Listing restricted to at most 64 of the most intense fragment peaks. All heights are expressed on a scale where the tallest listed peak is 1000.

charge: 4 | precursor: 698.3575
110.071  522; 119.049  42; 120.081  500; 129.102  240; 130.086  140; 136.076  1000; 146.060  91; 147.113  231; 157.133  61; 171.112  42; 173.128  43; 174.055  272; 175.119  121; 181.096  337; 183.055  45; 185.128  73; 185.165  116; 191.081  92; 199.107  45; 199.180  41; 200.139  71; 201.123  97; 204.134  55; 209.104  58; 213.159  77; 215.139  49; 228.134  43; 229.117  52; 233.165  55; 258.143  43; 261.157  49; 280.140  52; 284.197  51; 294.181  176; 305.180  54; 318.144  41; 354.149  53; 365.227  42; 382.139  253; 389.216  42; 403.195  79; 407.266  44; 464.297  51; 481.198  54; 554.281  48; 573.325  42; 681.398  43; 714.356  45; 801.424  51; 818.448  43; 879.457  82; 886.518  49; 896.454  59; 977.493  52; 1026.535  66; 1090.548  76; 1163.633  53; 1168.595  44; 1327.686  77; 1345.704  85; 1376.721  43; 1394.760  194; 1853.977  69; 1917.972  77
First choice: YW(+31.99)VLAAHPTLNLFAAGHDAGM(+15.99)VLFK 0.40
Observed mass: 2789.401 Da
Interpreted peaks:
110.071  522 [imm. H]; 119.049  42 [?]; 120.081  500 [imm. F]; 129.102  240 [y1-H2O]; 130.086  140 [y1-NH3]; 136.076  1000 [imm. Y]; 146.060  91 [?]; 147.113  231 [y1]; 157.133  61 [internal LA-CO]; 171.112  42 [internal PT-CO]; 173.128  43 [?]; 174.055  272 [?]; 175.119  121 [?]; 181.096  337 [internal PT-H2O]; 183.055  45 [?]; 185.128  73 [internal LA]; 185.165  116 [internal VL-CO]; 191.081  92 [?]; 199.107  45 [internal PT]; 199.180  41 [?]; 200.139  71 [internal LN-CO]; 201.123  97 [?]; 204.134  55 [y3++]; 209.104  58 [internal AH]; 213.159  77 [internal VL]; 215.139  49 [internal TL]; 228.134  43 [internal LN]; 229.117  52 [?]; 233.165  55 [?]; 258.143  43 [?]; 261.157  49 [?]; 280.140  52 [internal AAH]; 284.197  51 [internal VLA]; 294.181  176 [y2]; 305.180  54 [?]; 318.144  41 [internal W(+31.99)V]; 354.149  53 [a2]; 365.227  42 [?]; 382.139  253 [b2]; 389.216  42 [?]; 403.195  79 [?]; 407.266  44 [y3]; 464.297  51 [?]; 481.198  54 [?]; 554.281  48 [?]; 573.325  42 [?]; 681.398  43 [?]; 714.356  45 [?]; 801.424  51 [?]; 818.448  43 [?]; 879.457  82 [b16++]; 886.518  49 [?]; 896.454  59 [y8]; 977.493  52 [?]; 1026.535  66 [y10-CH4SO]; 1090.548  76 [y10]; 1163.633  53 [?]; 1168.595  44 [?]; 1327.686  77 [?]; 1345.704  85 [?]; 1376.721  43 [?]; 1394.760  194 [?]; 1853.977  69 [y18-CH4SO]; 1917.972  77 [y18]

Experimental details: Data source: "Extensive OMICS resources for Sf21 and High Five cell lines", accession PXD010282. The study's record names Spodoptera frugiperda and Trichoplusia ni. Sample details: strain: Sf21; material: cells; extract: tryptic peptides, high pH reversed-phase prefractionated; method: MaxQuant Andromeda peak list, HCD FTMS. Protein cleavage by trypsin. Charge deconvolution was applied to those fragments whose charge was readable.